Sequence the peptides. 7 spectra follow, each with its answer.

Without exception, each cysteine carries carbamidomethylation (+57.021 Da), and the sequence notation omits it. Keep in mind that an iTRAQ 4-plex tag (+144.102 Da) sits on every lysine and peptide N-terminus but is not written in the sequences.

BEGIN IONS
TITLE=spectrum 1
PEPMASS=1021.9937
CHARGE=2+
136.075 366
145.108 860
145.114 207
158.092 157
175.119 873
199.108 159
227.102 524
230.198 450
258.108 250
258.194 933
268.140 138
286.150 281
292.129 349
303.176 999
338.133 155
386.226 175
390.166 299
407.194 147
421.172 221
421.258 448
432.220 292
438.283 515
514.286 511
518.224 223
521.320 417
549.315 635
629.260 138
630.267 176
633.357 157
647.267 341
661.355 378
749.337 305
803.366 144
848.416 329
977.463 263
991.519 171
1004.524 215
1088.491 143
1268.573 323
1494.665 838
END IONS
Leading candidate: LYQPEYQEVSTEEQR, 99%
Monoisotopic mass: 2041.9714 Da
Explained intensity: 79%
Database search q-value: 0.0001
Taxon: Mus musculus
Precursor neutral mass: 2041.973 Da
Stretches of unproven order: P4-E5, Y6-Q7, S10-E12
Annotation: 136.075 -> Y immonium, 145.108 -> intact tag, 158.092 -> y1-NH3, 175.119 -> y1, 199.108 -> internal PE-CO, 227.102 -> internal PE, 230.198 -> a1, 258.108 -> internal QE, 258.194 -> b1, 286.150 -> y2-NH3, 292.129 -> internal YQ, 303.176 -> y2, 390.166 -> internal PEY, 421.172 -> internal EYQ, 421.258 -> b2, 432.220 -> y3, 518.224 -> internal YQPE, 521.320 -> a3, 549.315 -> b3, 647.267 -> internal PEYQE, 749.337 -> y6, 803.366 -> y13-NH3^2+, 848.416 -> y7, 977.463 -> y8, 1088.491 -> y9-NH3, 1268.573 -> y10, 1494.665 -> y12

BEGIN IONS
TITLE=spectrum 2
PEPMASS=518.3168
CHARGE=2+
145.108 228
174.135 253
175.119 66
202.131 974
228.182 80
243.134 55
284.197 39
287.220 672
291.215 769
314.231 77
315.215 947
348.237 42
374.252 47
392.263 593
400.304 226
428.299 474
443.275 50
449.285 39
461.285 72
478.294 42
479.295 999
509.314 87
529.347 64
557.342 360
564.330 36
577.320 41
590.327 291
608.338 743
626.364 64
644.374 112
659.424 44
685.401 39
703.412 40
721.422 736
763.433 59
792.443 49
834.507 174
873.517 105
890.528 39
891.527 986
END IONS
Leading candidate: GILESTK, 99%
Monoisotopic mass: 1034.6215 Da
Explained intensity: 83%
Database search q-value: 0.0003
Taxon: Mus musculus
Precursor neutral mass: 1034.619 Da
Stretches of unproven order: none
Annotation: 145.108 -> intact tag, 174.135 -> a1, 202.131 -> b1, 243.134 -> internal LE, 287.220 -> a2, 291.215 -> y1, 315.215 -> b2, 374.252 -> y2-H2O, 392.263 -> y2, 400.304 -> a3, 428.299 -> b3, 461.285 -> y3-H2O, 479.295 -> y3, 509.314 -> parent-H2O^2+, 529.347 -> a4, 557.342 -> b4, 590.327 -> y4-H2O, 608.338 -> y4, 626.364 -> b5-H2O, 644.374 -> b5, 703.412 -> y5-H2O, 721.422 -> y5, 834.507 -> y6

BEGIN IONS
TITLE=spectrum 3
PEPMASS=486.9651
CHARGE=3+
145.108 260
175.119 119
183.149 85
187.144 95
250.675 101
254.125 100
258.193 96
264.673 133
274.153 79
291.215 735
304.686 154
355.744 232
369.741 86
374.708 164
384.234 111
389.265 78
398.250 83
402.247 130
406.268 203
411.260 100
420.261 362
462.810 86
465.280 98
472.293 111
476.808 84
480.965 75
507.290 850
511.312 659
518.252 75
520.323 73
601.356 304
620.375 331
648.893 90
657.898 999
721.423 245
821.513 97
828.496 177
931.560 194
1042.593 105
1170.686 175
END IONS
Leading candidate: LNRPLTLSEK, 99%
Monoisotopic mass: 1457.8809 Da
Explained intensity: 60%
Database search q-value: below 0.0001
Taxon: Mus musculus
Precursor neutral mass: 1457.873 Da
Stretches of unproven order: N2-R3, P4-L5
Annotation: 145.108 -> intact tag, 258.193 -> b1, 264.673 -> b3^2+, 291.215 -> y1, 304.686 -> b4-NH3^2+, 369.741 -> b5^2+, 402.247 -> y2-H2O, 411.260 -> b6-H2O^2+, 420.261 -> y2, 476.808 -> b7^2+, 480.965 -> parent-H2O^3+, 507.290 -> y3, 511.312 -> b3-NH3, 520.323 -> b8^2+, 601.356 -> y9^2+, 620.375 -> y4, 721.423 -> y5, 821.513 -> b6-H2O, 931.560 -> y7

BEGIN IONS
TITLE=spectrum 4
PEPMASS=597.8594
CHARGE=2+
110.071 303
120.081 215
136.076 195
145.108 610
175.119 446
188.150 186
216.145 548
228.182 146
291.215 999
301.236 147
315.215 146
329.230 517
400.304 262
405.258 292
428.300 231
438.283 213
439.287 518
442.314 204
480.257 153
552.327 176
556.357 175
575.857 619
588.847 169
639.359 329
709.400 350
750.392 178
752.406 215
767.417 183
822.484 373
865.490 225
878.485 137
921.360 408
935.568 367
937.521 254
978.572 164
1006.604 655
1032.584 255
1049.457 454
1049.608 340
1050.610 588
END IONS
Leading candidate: LGIQSFNK, 99%
Monoisotopic mass: 1193.7012 Da
Explained intensity: 33%
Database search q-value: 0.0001
Taxon: Mus musculus
Precursor neutral mass: 1193.704 Da
Stretches of unproven order: none
Annotation: 120.081 -> F immonium, 145.108 -> intact tag, 291.215 -> y1, 315.215 -> b2, 400.304 -> a3, 405.258 -> y2, 428.300 -> b3, 552.327 -> y3, 556.357 -> b4, 588.847 -> parent-H2O^2+, 639.359 -> y4, 750.392 -> y5-NH3, 767.417 -> y5, 937.521 -> y7

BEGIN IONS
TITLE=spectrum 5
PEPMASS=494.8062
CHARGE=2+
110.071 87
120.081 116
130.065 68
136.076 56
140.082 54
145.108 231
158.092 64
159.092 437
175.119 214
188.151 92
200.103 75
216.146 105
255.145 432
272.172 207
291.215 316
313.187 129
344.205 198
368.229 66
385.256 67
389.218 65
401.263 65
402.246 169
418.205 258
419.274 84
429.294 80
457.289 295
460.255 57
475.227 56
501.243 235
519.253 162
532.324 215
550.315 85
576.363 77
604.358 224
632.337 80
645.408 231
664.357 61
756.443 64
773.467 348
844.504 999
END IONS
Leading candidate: AQLFLPR, 99%
Monoisotopic mass: 987.5987 Da
Explained intensity: 49%
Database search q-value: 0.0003
Taxon: Mus musculus
Precursor neutral mass: 987.598 Da
Stretches of unproven order: none
Annotation: 120.081 -> F immonium, 145.108 -> intact tag, 158.092 -> y1-NH3, 175.119 -> y1, 188.151 -> a1, 216.146 -> b1, 255.145 -> y2-NH3, 272.172 -> y2, 344.205 -> b2, 368.229 -> y3-NH3, 385.256 -> y3, 389.218 -> internal QLF, 429.294 -> a3, 457.289 -> b3, 532.324 -> y4, 576.363 -> a4, 604.358 -> b4, 645.408 -> y5, 756.443 -> y6-NH3, 773.467 -> y6

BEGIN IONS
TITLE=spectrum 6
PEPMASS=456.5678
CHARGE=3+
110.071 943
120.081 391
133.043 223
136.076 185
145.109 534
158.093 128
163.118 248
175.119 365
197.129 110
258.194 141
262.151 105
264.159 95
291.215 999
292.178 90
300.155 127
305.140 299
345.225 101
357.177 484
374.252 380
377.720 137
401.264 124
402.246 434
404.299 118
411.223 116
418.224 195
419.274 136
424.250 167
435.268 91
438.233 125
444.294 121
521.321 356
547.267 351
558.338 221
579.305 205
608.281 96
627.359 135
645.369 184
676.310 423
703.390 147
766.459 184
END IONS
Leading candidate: CIEELCQK, 99%
Monoisotopic mass: 1366.6828 Da
Explained intensity: 40%
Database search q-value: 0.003
Taxon: Mus musculus
Precursor neutral mass: 1366.682 Da
Stretches of unproven order: none
Annotation: 133.043 -> C(cam) immonium, 145.109 -> intact tag, 291.215 -> y1, 305.140 -> b1, 401.264 -> y2-H2O, 402.246 -> y2-NH3, 411.223 -> y5^2+, 418.224 -> b2, 419.274 -> y2, 547.267 -> b3, 579.305 -> y3, 676.310 -> b4

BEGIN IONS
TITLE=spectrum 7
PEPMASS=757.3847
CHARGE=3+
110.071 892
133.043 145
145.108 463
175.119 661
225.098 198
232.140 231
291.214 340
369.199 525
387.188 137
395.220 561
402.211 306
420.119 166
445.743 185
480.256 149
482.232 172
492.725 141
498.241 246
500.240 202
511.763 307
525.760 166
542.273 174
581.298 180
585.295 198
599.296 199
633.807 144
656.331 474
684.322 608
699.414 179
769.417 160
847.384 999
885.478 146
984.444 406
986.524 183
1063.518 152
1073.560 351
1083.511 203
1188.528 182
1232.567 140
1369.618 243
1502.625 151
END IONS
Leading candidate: AADKDTCFSTEGPNLVTR, 99%
Monoisotopic mass: 2269.1252 Da
Explained intensity: 37%
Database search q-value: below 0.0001
Taxon: Mus musculus
Precursor neutral mass: 2269.132 Da
Stretches of unproven order: A1-D3, K4-D5, E11-G12, P13-T17
Annotation: 133.043 -> C(cam) immonium, 145.108 -> intact tag, 175.119 -> y1, 395.220 -> b5^2+, 402.211 -> b3, 445.743 -> b6^2+, 525.760 -> b7^2+, 599.296 -> b8^2+, 633.807 -> b9-H2O^2+, 684.322 -> b10-H2O^2+, 699.414 -> y6, 885.478 -> y8, 986.524 -> y9, 1073.560 -> y10

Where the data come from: In terms of species, the sample is from Mus musculus. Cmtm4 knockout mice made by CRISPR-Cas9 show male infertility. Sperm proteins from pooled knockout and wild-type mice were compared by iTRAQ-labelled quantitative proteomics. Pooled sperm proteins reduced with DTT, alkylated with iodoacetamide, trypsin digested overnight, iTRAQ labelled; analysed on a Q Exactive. Digested with trypsin. Spectra were acquired on Q Exactive.